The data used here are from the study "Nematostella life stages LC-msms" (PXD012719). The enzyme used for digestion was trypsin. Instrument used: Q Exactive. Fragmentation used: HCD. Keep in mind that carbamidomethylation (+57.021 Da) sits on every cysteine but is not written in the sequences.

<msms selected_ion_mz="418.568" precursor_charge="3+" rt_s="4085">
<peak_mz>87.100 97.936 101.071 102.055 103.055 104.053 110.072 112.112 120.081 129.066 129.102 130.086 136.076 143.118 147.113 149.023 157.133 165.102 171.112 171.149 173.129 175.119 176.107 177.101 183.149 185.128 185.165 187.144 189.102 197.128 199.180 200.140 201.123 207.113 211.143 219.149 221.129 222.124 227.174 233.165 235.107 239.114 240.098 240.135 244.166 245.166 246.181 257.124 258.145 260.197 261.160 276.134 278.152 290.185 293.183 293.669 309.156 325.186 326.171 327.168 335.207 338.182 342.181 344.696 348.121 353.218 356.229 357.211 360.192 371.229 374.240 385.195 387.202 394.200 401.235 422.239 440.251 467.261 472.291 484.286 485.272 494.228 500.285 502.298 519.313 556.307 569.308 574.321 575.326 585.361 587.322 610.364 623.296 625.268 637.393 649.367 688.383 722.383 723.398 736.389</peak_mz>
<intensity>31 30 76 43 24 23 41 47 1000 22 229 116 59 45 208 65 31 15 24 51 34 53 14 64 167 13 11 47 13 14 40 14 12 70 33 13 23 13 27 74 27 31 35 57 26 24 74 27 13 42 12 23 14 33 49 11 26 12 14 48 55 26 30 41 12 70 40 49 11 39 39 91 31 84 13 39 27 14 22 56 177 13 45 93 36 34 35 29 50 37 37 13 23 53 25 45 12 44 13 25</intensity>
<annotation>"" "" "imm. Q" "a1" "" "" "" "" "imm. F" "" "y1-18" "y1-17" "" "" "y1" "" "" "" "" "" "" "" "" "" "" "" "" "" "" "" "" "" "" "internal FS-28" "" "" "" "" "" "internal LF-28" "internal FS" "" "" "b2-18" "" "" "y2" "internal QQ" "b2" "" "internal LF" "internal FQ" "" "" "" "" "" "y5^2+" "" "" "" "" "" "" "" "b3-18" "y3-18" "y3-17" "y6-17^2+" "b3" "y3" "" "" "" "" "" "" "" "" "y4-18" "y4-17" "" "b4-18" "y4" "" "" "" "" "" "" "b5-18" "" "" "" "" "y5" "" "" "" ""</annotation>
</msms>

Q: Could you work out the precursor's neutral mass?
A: The m/z less the proton mass (1.00728), all multiplied by 3, is 1252.682 Da.

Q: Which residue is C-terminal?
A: Lysine, i.e. K.

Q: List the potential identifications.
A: EKLFSFQQVK
How sure: 99%

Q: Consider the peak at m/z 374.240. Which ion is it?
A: m/z 374.240 represents y3, namely the last 3 residues (QVK), charge 1+.

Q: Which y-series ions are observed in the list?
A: y1, y2, y3, y4 and y5.

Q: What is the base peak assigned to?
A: For m/z 120.081, the assignment is imm. F: the immonium ion of phenylalanine.